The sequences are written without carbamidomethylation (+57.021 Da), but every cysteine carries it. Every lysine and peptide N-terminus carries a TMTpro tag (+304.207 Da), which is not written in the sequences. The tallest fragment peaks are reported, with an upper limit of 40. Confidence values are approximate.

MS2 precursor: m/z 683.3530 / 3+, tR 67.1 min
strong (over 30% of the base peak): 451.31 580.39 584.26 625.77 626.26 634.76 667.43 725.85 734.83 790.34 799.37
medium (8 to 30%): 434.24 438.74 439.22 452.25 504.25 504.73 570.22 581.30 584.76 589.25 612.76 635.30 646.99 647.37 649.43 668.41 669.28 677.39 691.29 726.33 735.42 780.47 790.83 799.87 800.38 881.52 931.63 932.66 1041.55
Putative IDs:
#1 TFHADMCTLSEK - 0.99
PTMs: only the fixed ones | Mass error: +0.4 ppm | Cleavages seen: 7 of 11 | Neutral mass: 2047.037 Da | Order not shown by the fragments: T1-D5
Ions assigned: y1 at 451.31, y2 at 580.39, y3 at 667.43, y4 at 780.47, y5 at 881.52, y6 at 1041.55, b5^2 at 438.74, b6^2 at 504.25, b7^2 at 584.26, b8^2 at 634.76, b9^2 at 691.29, b10^2 at 734.83, b11^2 at 799.37, y1-NH3 at 434.24, b8-H2O^2 at 625.77, b10-H2O^2 at 725.85, b11-H2O^2 at 790.34, precursor-H2O^3 at 677.39, y1 M+1 at 452.25, y2 M+1 at 581.30, y3 M+1 at 668.41

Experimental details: The sample comes from Macaca mulatta. Sample details: run type: fraction series; material: seminal fluid; mixed conditions: pre-THC, moderate THC, heavy THC and post-discontinuation samples plus pooled reference. Enzyme used for proteolysis: trypsin. MS used: Orbitrap Fusion. The fragment scans are low resolution (about ±0.5 m/z).